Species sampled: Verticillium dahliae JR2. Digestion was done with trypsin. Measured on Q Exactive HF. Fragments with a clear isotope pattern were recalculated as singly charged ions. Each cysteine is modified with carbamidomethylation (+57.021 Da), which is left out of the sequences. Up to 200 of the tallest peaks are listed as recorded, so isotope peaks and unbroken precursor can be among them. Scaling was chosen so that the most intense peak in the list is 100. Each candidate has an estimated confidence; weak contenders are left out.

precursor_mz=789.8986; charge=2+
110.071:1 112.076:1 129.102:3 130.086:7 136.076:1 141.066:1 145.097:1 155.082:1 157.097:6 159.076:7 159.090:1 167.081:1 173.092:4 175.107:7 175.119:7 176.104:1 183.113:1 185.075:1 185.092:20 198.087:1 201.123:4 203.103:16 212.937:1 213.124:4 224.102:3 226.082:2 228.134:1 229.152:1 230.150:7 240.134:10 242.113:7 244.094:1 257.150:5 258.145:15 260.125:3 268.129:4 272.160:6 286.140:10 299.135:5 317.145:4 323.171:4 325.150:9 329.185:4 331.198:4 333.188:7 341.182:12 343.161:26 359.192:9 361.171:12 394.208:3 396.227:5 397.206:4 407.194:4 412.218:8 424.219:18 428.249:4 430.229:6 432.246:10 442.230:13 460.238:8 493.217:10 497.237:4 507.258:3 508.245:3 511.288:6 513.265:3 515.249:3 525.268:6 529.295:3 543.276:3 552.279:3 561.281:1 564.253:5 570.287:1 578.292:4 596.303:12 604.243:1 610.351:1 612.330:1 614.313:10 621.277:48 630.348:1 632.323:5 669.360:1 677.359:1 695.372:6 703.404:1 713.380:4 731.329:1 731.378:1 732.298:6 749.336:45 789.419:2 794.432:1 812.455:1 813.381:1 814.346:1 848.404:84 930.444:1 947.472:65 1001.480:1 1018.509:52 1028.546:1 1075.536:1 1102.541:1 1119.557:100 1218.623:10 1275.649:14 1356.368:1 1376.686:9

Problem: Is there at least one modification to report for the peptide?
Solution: No reportable modification.

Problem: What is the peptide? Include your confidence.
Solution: TTTGVTAVVQGACGTR
Confidence in the match: 99%

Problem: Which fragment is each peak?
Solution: y1 +R (175.119), y3 +GT (333.188), y4 +C (493.217), y5 +A (564.253), y6 +G (621.277), y7 +Q (749.336), y8 +V (848.404), y9 +V (947.472), y10 +A (1018.509), y11 +T (1119.557), y12 +V (1218.623), y13 +G (1275.649), y14 +T (1376.686), b2 +TT (203.103), b4 +TG (361.171), b5 +V (460.238), b7 +TA (632.323), y7-H2O (731.329), y9-NH3 (930.444), y10-NH3 (1001.480), y11-NH3 (1102.541), b2-H2O (185.092), b3-H2O (286.140), b4-H2O (343.161), b5-H2O (442.230), b6-H2O (543.276), b7-H2O (614.313), b8-H2O (713.380), b9-H2O (812.455), a2 (175.107), a5 (432.246), GV-CO internal (129.102), TG-H2O internal (141.066), TA-CO internal (145.097), TA-H2O internal (155.082), GV internal (157.097), TG internal (159.076), TA internal (173.092), VT-H2O internal (183.113), VT internal (201.123), VQ internal (228.134), TGV-H2O internal (240.134), TTG-H2O internal (242.113), TGV internal (258.145), TTG internal (260.125), VTA internal (272.160), TTGV internal (359.192)

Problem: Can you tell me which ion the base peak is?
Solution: The ion at m/z 1119.557 is y11, corresponding to the last 11 residues (TAVVQGACGTR), charge 1+.

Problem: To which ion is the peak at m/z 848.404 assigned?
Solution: The ion observed at m/z 848.404 is y8. It represents the last 8 residues (VQGACGTR), charge 1+.

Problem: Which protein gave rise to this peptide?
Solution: Amine oxidase domain-containing protein (BJF96_g8619, A0A2J8ECE4), residues 254 to 269.

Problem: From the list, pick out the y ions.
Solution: y1, y3, y4, y5, y6, y7, y8, y9, y10, y11, y12, y13 and y14.